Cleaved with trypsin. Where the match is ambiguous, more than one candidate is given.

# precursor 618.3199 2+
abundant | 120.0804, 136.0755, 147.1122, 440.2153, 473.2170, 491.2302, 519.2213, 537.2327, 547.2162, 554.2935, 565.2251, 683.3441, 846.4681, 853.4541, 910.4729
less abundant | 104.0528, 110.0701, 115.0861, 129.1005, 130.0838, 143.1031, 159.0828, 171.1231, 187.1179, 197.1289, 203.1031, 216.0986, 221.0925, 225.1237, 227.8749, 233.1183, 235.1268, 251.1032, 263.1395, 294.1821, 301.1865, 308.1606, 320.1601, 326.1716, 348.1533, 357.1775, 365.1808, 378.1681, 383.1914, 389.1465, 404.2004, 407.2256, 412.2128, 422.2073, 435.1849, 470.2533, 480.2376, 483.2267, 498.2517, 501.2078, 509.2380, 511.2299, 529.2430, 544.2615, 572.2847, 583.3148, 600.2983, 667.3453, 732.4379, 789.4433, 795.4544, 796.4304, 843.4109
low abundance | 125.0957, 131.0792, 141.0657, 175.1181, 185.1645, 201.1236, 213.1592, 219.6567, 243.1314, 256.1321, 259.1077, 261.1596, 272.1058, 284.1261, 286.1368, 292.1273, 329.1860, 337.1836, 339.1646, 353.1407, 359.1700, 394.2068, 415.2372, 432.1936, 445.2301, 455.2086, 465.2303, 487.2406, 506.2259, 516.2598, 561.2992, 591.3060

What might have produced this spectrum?
(-17.03)-QLTGGIEM(+15.99)LFK - very strong, 99%

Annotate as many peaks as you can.
mz,ion
147.11,y1
294.18,y2
683.34,y5
796.43,y6
853.45,y7
910.47,y8
225.12,b2
326.17,b3
383.19,b4
440.22,b5
846.47,y8-CH4SO
308.16,b3-H2O
365.18,b4-H2O
422.21,b5-H2O
197.13,a2
216.10,int. TGG
357.18,int. GGIE
104.05,imm(M)
120.08,imm(F)

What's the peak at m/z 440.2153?
m/z 440.2153 = b5; the first 5 residues (QLTGG), charge 1+.